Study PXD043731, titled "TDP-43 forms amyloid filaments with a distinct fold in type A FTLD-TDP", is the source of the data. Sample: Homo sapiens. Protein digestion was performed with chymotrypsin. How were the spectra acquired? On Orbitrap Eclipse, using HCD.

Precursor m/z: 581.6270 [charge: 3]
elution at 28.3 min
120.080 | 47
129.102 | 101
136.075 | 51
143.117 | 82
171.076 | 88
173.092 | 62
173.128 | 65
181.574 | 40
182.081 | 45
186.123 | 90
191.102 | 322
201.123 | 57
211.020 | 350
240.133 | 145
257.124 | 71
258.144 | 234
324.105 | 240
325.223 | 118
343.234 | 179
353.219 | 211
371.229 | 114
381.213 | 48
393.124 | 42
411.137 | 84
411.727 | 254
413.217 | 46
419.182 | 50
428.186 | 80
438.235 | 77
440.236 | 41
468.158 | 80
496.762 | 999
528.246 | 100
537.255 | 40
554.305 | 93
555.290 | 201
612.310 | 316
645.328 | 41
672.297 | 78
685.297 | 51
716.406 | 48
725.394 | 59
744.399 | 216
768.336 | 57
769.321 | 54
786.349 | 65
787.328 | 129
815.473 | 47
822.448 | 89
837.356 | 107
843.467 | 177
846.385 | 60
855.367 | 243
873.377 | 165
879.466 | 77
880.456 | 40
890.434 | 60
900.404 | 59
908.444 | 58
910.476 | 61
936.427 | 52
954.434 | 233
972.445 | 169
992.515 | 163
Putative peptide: ASGRTTGIVLDSGDGVTH
Assignment confidence: favoured
Could also be: ATGRTTGVVLDSGDGVTH, outside chance
Different peptides fit this precursor.
Peak assignments for the first candidate: b8 = 744.399; b9 = 843.467; y8 = 787.328; y5 = 528.246; y7 = 672.297; y2 = 257.124; y9 = 900.404; y8-H2O = 769.321; a8 = 716.406; a9 = 815.473; y4 = 413.217